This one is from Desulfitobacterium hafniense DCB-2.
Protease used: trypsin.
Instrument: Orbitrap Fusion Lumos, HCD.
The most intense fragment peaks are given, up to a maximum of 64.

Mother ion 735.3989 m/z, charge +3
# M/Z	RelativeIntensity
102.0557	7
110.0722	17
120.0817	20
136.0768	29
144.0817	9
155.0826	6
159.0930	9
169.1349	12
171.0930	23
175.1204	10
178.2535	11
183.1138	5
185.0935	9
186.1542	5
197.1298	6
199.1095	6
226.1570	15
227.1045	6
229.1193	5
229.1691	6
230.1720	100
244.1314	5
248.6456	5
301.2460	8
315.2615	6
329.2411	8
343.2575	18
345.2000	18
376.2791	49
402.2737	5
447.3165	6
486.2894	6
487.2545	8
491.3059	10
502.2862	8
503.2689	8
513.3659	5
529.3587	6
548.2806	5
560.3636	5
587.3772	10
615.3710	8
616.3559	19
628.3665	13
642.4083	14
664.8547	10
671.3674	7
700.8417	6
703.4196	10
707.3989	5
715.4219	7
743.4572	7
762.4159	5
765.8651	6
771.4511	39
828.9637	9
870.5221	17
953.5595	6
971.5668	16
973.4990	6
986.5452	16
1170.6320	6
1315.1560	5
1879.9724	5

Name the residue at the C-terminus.
K = lysine.

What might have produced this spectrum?
[TMT6plex]-ILGEEVTPVFM[Oxidation]DHDK[TMT6plex] [0.90]; else [TMT6plex]-ILGEEVTP[Oxidation]VFMDHDK[TMT6plex] [0.10]
These differ only in where the modification sits.

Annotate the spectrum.
102.0557: imm. E
110.0722: imm. H
120.0817: imm. F
230.1720: tag ion
315.2615: a1
343.2575: b1
376.2791: y1
491.3059: y2
513.3659: b3
628.3665: y3
642.4083: b4
743.4572: a5
771.4511: b5
870.5221: b6
953.5595: b7-H2O
971.5668: b7
973.4990: y6-CH4SO

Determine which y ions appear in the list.
y1, y2 and y3.

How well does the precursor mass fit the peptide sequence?
The calculated m/z is 735.3940, so the error is +6.7 ppm.

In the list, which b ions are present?
b1, b3, b4, b5, b6 and b7.

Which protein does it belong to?
Cobalamin (Vitamin B12) biosynthesis CbiX protein (Dhaf_1302, B8G240), residues 31 to 45.